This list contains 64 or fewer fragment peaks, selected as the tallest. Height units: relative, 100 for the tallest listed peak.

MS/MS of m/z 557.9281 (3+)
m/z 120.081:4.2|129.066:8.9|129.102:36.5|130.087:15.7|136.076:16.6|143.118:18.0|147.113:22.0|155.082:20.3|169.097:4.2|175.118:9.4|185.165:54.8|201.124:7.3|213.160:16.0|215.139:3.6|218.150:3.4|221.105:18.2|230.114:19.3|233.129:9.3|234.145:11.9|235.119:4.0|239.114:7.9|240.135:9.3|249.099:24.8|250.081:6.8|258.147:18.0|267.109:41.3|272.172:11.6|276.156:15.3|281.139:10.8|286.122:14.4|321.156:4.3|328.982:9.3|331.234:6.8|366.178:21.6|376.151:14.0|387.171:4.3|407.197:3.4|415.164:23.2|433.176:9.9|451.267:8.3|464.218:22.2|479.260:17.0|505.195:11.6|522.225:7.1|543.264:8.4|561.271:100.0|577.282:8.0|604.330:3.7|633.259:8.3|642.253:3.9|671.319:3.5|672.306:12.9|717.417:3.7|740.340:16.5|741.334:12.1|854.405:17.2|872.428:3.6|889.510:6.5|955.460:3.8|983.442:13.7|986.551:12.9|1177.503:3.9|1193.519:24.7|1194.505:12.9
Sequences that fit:
#1 LVEHPYDEQPGMEK | 0.99
PTMs: none | Theoretical neutral mass: 1670.7610 Da | Explained intensity: 70% | Backbone bonds with an ion: 9 of 13 | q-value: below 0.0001 | Species: Glycine max | Measured neutral mass: 1670.762 Da | Residues whose order the peaks leave open: L1-V2, E3-H4, P5-D7
Assignments: 129.102 -> y1-H2O, 130.087 -> y1-NH3, 136.076 -> Imm-Y, 147.113 -> y1, 155.082 -> int(PG), 185.165 -> a2, 213.160 -> b2, 235.119 -> int(HP), 239.114 -> int(EH-CO), 240.135 -> b4^2, 249.099 -> int(EH-H2O), 258.147 -> y2-H2O, 267.109 -> int(EH), 276.156 -> y2, 281.139 -> y5^2, 286.122 -> int(PGM), 366.178 -> int(VEH), 376.151 -> int(PYD), 407.197 -> y3, 415.164 -> int(PGME), 451.267 -> a4, 464.218 -> y4, 479.260 -> b4, 505.195 -> int(PYDE), 543.264 -> y5-H2O, 561.271 -> y5, 671.319 -> y6-H2O, 672.306 -> y6-NH3, 854.405 -> b7, 955.460 -> a8, 983.442 -> b8, 1193.519 -> y10

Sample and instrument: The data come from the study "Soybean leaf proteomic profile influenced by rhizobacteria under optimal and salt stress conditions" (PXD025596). Taxonomy: Glycine max. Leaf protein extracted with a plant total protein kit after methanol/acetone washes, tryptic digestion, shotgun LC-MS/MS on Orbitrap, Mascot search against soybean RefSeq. The sample: material: leaf; setting: growth chamber, vermiculite; time: 28 days after planting. Peptides were produced with trypsin as the protease. Spectra were acquired on Q Exactive HF.